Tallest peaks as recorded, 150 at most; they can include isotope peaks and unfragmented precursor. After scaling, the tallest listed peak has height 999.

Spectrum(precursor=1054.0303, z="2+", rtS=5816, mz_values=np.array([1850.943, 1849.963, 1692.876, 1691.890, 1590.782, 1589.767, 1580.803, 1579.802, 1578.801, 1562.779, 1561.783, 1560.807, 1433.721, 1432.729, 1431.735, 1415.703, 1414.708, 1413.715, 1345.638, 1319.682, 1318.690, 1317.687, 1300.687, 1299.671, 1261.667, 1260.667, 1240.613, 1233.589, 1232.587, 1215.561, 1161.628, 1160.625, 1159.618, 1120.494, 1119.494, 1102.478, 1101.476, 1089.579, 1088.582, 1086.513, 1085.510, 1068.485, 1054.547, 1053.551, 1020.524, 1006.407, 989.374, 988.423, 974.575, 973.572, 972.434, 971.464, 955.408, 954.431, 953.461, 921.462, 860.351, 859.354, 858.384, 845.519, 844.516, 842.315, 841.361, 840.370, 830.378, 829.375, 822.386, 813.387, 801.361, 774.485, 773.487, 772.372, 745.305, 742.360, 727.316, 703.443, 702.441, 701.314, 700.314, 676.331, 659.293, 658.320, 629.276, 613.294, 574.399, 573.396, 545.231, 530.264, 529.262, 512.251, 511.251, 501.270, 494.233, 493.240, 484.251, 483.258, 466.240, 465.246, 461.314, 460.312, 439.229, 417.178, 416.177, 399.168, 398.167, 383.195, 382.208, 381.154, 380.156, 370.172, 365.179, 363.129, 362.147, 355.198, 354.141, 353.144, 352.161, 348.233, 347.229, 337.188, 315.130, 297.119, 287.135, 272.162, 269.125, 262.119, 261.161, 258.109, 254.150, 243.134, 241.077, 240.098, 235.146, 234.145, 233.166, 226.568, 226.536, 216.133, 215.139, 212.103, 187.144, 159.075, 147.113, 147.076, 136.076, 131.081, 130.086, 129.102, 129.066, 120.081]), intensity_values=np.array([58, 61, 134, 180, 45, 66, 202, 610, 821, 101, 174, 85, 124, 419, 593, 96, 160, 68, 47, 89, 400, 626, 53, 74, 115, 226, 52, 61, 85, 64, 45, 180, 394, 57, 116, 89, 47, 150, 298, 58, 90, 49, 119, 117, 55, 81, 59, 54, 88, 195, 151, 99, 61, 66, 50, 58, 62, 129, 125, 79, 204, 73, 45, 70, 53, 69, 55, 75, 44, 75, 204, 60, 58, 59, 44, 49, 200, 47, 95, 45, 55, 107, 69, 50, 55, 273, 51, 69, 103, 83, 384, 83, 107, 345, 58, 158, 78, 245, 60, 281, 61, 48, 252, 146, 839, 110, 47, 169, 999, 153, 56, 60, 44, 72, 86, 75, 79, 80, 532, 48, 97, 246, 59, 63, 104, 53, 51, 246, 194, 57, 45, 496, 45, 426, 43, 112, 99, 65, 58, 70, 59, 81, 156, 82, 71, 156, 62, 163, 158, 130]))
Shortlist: {"EQGTIFNGTADEAAELILSK": 0.99}
Modifications: none
Formula: C91H147N23O34
Share of listed intensity explained: 62%
From protein: Electron transfer flavoprotein, beta subunit (Ferpe_1161, H9UCL7)
Species: Fervidobacterium pennivorans
Measured neutral mass: 2106.046 Da
Residues whose order the peaks leave open: E1-Q2, D11-E12
Fragment ions:
147.113 → y1
234.145 → y2
347.229 → y3
460.312 → y4
573.396 → y5
702.441 → y6
844.516 → y8
1088.582 → y10
1159.618 → y11
1260.667 → y12
1317.687 → y13
1431.735 → y14
1578.801 → y15
1691.890 → y16
1849.963 → y18
258.109 → b2
315.130 → b3
416.177 → b4
529.262 → b5
676.331 → b6
129.102 → y1-H2O
130.086 → y1-NH3
216.133 → y2-H2O
1299.671 → y13-H2O
1413.715 → y14-H2O
1414.708 → y14-NH3
1561.783 → y15-NH3
240.098 → b2-H2O
297.119 → b3-H2O
398.167 → b4-H2O
511.251 → b5-H2O
658.320 → b6-H2O
287.135 → a3
501.270 → a5
131.081 → int GT-CO
159.075 → int GT
187.144 → int TI-CO
215.139 → int TI
233.166 → int IF-CO
243.134 → int EL
254.150 → int GTI-H2O
261.161 → int IF
262.119 → int FN
272.162 → int GTI
120.081 → imm F
235.146 → y2 13C
348.233 → y3 13C
399.168 → b4-H2O 13C
417.178 → b4 13C
461.314 → y4 13C
512.251 → b5-H2O 13C
530.264 → b5 13C
574.399 → y5 13C
703.443 → y6 13C
845.519 → y8 13C
1089.579 → y10 13C
1160.625 → y11 13C
1161.628 → y11 13C2
1261.667 → y12 13C
1318.690 → y13 13C
1319.682 → y13 13C2
1415.703 → y14-NH3 13C
1432.729 → y14 13C
1433.721 → y14 13C2
1562.779 → y15-NH3 13C
1579.802 → y15 13C
1580.803 → y15 13C2

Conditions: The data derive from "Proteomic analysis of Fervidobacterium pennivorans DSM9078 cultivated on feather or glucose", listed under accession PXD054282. organism=Fervidobacterium pennivorans DSM 9078. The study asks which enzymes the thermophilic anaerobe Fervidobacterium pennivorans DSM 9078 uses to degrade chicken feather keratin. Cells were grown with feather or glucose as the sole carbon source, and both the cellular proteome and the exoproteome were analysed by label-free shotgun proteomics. Proteolysis: trypsin. Spectra from Orbitrap Exploris 480.